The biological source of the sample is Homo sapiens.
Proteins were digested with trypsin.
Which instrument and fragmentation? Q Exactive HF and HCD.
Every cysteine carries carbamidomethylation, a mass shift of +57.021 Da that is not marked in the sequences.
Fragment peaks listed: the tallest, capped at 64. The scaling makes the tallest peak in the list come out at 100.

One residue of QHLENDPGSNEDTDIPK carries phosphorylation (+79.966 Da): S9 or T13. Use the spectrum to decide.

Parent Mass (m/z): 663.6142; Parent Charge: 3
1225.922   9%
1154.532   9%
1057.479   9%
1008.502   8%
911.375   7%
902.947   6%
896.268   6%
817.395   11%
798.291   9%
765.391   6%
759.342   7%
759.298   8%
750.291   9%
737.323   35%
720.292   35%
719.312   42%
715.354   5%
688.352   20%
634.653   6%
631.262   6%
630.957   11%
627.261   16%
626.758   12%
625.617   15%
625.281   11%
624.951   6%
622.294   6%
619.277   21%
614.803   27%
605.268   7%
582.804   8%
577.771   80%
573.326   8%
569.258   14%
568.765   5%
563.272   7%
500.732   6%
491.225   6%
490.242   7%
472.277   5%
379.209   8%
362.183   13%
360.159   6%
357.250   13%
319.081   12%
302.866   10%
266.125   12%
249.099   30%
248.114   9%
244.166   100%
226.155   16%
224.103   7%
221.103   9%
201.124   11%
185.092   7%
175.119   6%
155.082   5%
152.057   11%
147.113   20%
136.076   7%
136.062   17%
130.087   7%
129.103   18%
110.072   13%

The peptide is QHLENDPGS[+79.9663]NEDTDIPK, with the modification on S9. With the modification on S9 there is a fit to y5 at 573.326, y6 at 688.352 and y7 at 817.395; with it on T13 there is not.

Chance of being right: 0.99
Annotation: 110.072 Imm-H, 129.103 y1-H2O, 130.087 y1-NH3, 147.113 y1, 155.082 int. PG, 226.155 y2-H2O, 244.166 y2, 248.114 b2-H2O, 249.099 b2-NH3, 266.125 b2, 357.250 y3, 360.159 b6-H2O^2+, 362.183 b3-NH3, 379.209 b3, 472.277 y4, 490.242 b4-H2O, 491.225 b4-NH3, 500.732 y9-H3PO4^2+, 573.326 y5, 577.771 y11-H3PO4^2+, 605.268 b5-NH3, 622.294 b5, 626.758 y11^2+, 627.261 y11^2+ 13C, 630.957 precursor-H3PO4^3+, 688.352 y6, 719.312 b6-H2O, 720.292 b6-NH3, 737.323 b6, 817.395 y7, 1057.479 y10-H3PO4, 1154.532 y11-H3PO4